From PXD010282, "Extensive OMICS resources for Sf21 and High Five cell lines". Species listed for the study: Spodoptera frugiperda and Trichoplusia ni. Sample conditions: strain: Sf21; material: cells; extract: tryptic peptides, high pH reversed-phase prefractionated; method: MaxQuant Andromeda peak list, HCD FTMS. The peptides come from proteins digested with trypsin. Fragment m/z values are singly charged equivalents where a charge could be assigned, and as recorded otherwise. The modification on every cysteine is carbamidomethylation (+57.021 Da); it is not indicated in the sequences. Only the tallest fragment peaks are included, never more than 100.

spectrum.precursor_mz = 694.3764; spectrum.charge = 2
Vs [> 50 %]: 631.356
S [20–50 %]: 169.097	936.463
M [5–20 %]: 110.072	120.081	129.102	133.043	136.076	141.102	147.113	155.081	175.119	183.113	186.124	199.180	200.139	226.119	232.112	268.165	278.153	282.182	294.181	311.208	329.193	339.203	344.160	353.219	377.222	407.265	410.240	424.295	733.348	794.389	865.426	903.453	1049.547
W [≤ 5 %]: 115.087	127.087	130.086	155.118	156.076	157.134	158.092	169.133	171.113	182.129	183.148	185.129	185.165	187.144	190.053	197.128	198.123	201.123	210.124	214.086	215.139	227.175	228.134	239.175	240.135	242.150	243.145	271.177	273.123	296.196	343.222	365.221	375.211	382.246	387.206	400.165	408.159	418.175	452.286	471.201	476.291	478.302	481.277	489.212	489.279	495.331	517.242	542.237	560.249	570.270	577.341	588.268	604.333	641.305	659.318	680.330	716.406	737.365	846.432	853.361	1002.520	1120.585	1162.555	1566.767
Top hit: LGPALAAGCTVVMK [firm]
Formula: C60H106N16O17S2; Calculated mass: 1386.7363 Da; Bonds covered: 12 of 13; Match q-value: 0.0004; Species: Spodoptera frugiperda; Neutral mass: 1386.738 Da; Stretches of unproven order: L1-G2
Assignments:
129.102	y1-H2O+
130.086	y1-NH3+
133.043	imm C(cam)
147.113	y1+
171.113	b2+
226.119	internal GPA
268.165	b3+
278.153	y2+
282.182	internal PAL
311.208	a4+
339.203	b4+
353.219	internal PALA
377.222	y3+
418.175	internal GCTV
424.295	a5+
452.286	b5+
476.291	y4+
481.277	internal PALAAG
577.341	y5+
737.365	y6+
794.389	y7+
865.426	y8+
936.463	y9+
1049.547	y10+
1120.585	y11+